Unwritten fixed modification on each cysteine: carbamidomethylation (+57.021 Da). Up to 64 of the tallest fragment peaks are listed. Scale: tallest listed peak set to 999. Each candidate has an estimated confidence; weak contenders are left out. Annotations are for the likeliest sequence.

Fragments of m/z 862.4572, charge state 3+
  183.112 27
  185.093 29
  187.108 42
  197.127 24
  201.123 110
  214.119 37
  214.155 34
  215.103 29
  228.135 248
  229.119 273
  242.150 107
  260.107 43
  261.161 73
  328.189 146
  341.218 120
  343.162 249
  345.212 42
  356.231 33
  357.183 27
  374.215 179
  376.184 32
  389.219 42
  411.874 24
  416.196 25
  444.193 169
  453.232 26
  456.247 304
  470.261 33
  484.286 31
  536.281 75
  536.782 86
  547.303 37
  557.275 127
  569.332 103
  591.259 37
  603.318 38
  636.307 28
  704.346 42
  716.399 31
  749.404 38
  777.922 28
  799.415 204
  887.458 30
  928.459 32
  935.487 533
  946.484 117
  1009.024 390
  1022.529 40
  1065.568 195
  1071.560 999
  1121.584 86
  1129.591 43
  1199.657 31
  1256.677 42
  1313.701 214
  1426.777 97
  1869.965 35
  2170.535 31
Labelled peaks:
m/z 374.215: y3 +QAR
m/z 636.307: y5 +FD
m/z 749.404: y6 +L
m/z 1071.560: y9 +PPQ
m/z 536.281: y9++
m/z 1199.657: y10 +K
m/z 1256.677: y11 +G
m/z 1313.701: y12 +G
m/z 1426.777: y13 +L
m/z 777.922: y14++ +Q
m/z 1869.965: y17 +PSM
m/z 935.487: y17++
m/z 1009.024: y18++ +F
m/z 1065.568: y19++ +L
m/z 1129.591: y20++ +Q
m/z 229.119: b2 +ID
m/z 328.189: b3 +V
m/z 456.247: b4 +Q
m/z 569.332: b5 +L
m/z 716.399: b6 +F
m/z 357.183: y3-NH3
m/z 201.123: a2
m/z 185.093: internal-PS
m/z 187.108: internal-DV-CO
m/z 214.155: internal-QL-CO
m/z 215.103: internal-DV
m/z 228.135: internal-VQ
m/z 242.150: internal-QL
m/z 260.107: internal-MQ
m/z 261.161: internal-LF
m/z 341.218: internal-VQL
m/z 343.162: internal-DVQ
m/z 356.231: internal-LGGK
m/z 376.184: internal-LFD
m/z 389.219: internal-QLF
m/z 444.193: internal-PSMQ
m/z 557.275: internal-PSMQL
m/z 536.782: y9++ M+1
Possible peptides:
1) IDVQLFPSMQLGGKPPQLFDQAR [99%]
PTMs: none | Formula: C117H185N31O33S | Calculated monoisotopic mass: 2584.3472 Da | Mass error: +1.0 ppm | Protein's organism: Paracoccus denitrificans | Observed mass: 2584.350 Da | Residues the ladder does not order: I1-D2, P7-M9, P15-Q17, F19-D20, Q21-R23

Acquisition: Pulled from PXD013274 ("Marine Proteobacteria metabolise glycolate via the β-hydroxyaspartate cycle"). The sample derives from Paracoccus denitrificans PD1222. Sample conditions: strain: PD1222; material: cells; time: mid-exponential phase; extract: SDS lysate, tryptic peptides (SP3). The protein sample was treated with trypsin for digestion. MS used: Q Exactive.